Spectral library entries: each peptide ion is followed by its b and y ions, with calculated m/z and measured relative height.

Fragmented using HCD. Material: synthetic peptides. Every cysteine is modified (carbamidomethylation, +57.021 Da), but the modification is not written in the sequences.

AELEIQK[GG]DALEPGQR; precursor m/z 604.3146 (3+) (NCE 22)
```
175.119|20 = y1
201.087|360 = b2
229.130|220 = y4^2
293.651|20 = y5^2
314.171|120 = b3
350.193|20 = y6^2
360.199|30 = y3
443.214|170 = b4
457.252|1000 = y4
463.751|10 = b7^2
521.264|50 = b8^2
556.298|110 = b5
556.783|70 = b9^2
564.294|110 = y9^2
586.294|320 = y5
613.325|70 = b10^2
628.323|150 = y10^2
677.846|100 = b11^2
684.356|70 = b6
684.865|190 = y11^2
699.378|140 = y6
749.386|170 = y12^2
770.416|40 = y7
805.928|350 = y13^2
870.450|10 = y14^2
885.442|50 = y8
926.494|10 = b7
1041.521|30 = b8
1112.558|50 = b9
1225.642|20 = b10
1354.685|30 = b11
```

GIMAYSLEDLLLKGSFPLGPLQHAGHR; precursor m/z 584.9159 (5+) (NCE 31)
```
171.113|190 = b2
175.119|140 = y1
289.151|80 = y5^2
302.153|210 = b3
305.835|50 = y8^3
312.178|20 = y2
324.842|30 = y9^3
353.181|40 = y6^2
369.199|130 = y3
373.190|110 = b4
394.888|360 = y11^3
409.723|60 = y7^2
440.236|190 = y4
458.249|440 = y8^2
486.760|1000 = y9^2
534.627|90 = y15^3
536.254|40 = b5
543.302|290 = y10^2
572.322|80 = y16^3
577.295|310 = y5
591.828|590 = y11^2
610.016|90 = y17^3
623.286|30 = b6
647.711|70 = y18^3
665.362|60 = y12^2
686.053|160 = y19^3
705.354|160 = y6
708.878|30 = y13^2
729.067|200 = y20^3
737.389|240 = y14^2
766.762|150 = y21^3
795.773|230 = y22^3
801.437|200 = y15^2
818.438|50 = y7
850.127|60 = y23^3
851.458|20 = b24^3
857.979|100 = y16^2
873.806|20 = y24^3
914.521|60 = y17^2
915.491|140 = y8
971.063|20 = y18^2
972.512|150 = y9
980.439|20 = b9
1003.537|20 = b19^2
1028.576|30 = y19^2
1085.596|40 = y10
1093.097|30 = y20^2
1149.640|20 = y21^2
1182.649|50 = y11
```

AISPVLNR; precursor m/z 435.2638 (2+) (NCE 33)
```
175.119|80 = y1
185.128|320 = b2
272.160|50 = b3
289.162|70 = y2
299.687|480 = y5^2
343.203|70 = y6^2
402.246|390 = y3
501.314|400 = y4
598.367|690 = y5
685.399|1000 = y6
```

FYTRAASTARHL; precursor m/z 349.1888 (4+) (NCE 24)
```
132.102|70 = y1
248.653|10 = y4^2
269.161|20 = y2
299.177|50 = y5^2
311.139|10 = b2
328.190|10 = y9^3
342.693|40 = y6^2
361.872|560 = y10^3
413.730|10 = y8^2
416.227|1000 = y11^3
425.262|40 = y3
491.781|30 = y9^2
496.299|110 = y4
542.305|170 = y10^2
563.294|60 = b10^2
597.347|70 = y5
684.379|40 = y6
```

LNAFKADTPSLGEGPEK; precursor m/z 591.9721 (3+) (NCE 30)
```
147.113|100 = y1
187.108|10 = y3^2
365.193|40 = y7^2
373.208|90 = y3
408.709|20 = y8^2
430.230|390 = y4
431.227|130 = b8^2
457.235|650 = y9^2
507.759|50 = y10^2
559.272|120 = y5
574.335|60 = b5
616.294|1000 = y6
645.372|80 = b6
664.838|40 = y13^2
729.378|410 = y7
760.399|90 = b7
773.891|40 = y15^2
816.410|600 = y8
830.912|90 = y16^2
861.446|200 = b8
913.463|690 = y9
1014.510|100 = y10
1045.531|50 = b10
1129.537|100 = y11
1200.574|190 = y12
```

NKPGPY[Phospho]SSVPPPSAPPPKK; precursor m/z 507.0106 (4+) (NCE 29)
```
147.113|90 = y1
243.145|30 = b2
283.687|160 = y5^2
306.852|20 = y9^3
339.203|160 = y10^3
372.261|70 = y3
411.248|80 = y8^2
412.671|20 = b7^2
456.187|20 = b8^2
459.774|370 = y9^2
469.313|210 = y4
505.721|110 = b9^2
508.300|1000 = y10^2
554.247|30 = b10^2
566.366|250 = y5
602.774|20 = b11^2
637.403|50 = y6
724.435|110 = y7
821.488|260 = y8
824.334|30 = b7
911.366|170 = b8
918.541|70 = y9
1010.434|170 = b9
```

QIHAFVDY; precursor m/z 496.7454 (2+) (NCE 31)
```
182.081|1000 = y1
297.108|490 = y2
299.161|20 = b5^2
379.209|310 = b3
450.246|270 = b4
597.314|350 = b5
696.383|120 = b6
811.410|140 = b7
```

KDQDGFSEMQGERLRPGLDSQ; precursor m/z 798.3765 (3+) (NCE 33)
```
147.076|400 = y1
234.108|107 = y2
244.129|267 = b2
349.135|27 = y3
372.188|93 = b3
487.215|200 = b4
519.241|53 = y5
521.294|80 = y9^2
614.326|67 = y11^2
616.294|200 = y6
678.355|53 = y12^2
691.305|40 = b6
743.875|200 = y13^2
772.395|53 = y7
778.337|40 = b7
808.396|93 = y14^2
851.912|293 = y15^2
885.479|67 = y8
889.418|27 = b15^2
907.379|40 = b8
925.447|120 = y16^2
953.957|1000 = y17^2
1011.471|440 = y18^2
1075.500|413 = y19^2
1080.511|27 = b19^2
1124.027|67 = b20^2
1133.014|680 = y20^2
```

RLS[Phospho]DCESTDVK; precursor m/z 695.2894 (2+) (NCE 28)
```
147.113|950 = y1
246.181|1000 = y2
270.192|200 = b2
361.208|160 = y3
462.256|130 = y4
549.288|260 = y5
552.218|250 = b4
838.361|380 = y7
841.291|260 = b6
953.388|220 = y8
1144.398|910 = b9
1243.466|570 = b10
```